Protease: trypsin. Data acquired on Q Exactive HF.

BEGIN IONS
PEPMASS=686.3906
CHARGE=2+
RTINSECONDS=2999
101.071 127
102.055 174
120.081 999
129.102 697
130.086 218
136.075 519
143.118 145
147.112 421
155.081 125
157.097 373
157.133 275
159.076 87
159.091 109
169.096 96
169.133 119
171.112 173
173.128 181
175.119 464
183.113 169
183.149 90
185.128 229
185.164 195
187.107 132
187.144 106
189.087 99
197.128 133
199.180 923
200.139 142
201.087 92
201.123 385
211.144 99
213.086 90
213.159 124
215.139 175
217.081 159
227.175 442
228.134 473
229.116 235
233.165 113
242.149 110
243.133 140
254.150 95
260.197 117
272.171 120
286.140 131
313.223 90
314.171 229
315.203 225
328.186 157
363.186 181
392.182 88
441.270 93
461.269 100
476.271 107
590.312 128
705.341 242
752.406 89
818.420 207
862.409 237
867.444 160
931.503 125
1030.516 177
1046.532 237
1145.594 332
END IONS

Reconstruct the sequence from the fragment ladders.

For the precursor at m/z 686.3906 in charge state 2+, the neutral mass is 1370.767 Da.

y series from the C-terminal end, starting value H2O + H+ (19.018):
y1 147.112: +128.094 = K
y(n) 461.269: +314.157 = a mass that would fit K + W, or Q + W
y(n) 590.312: +129.043 = E
y(n) 705.341: +115.029 = a gap consistent with D
y(n) 818.420: +113.079 = L/I
y(n) 931.503: +113.083 = L/I
y(n) 1046.532: +115.029 = D
y(n) 1145.594: +99.062 = V
Step from the last y ion to MH+: 226.18 = a gap consistent with L/I + L/I

The b series is read from the N-terminus and starts from a proton (1.007):
b2 227.175: +226.168 = a gap consistent with L/I + L/I
b4 441.270: +214.095 = a mass that would fit D + V

So far the sequence reads <226.168>VDLL<115.029>E<314.157>K, with masses in place of the unread parts. I and L are not distinguished.

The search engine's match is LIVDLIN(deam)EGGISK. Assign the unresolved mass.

LI weighs 226.168, for the gap of 226.168.
N(deam) weighs 115.027, for the gap of 115.029.
GGIS weighs 314.159, for the gap of 314.157.
Whole peptide: calculated 1370.766 Da, measured 1370.767.

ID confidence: very strong, 98%
Fragment matches: 147.112 [y1], 461.269 [y5], 590.312 [y6], 705.341 [y7], 818.420 [y8], 931.503 [y9], 1046.532 [y10], 1145.594 [y11], 227.175 [b2], 441.270 [b4], 129.102 [y1-H2O], 130.086 [y1-NH3], 199.180 [a2], 228.134 [int GGI], 328.186 [int IVD], 102.055 [imm(E)]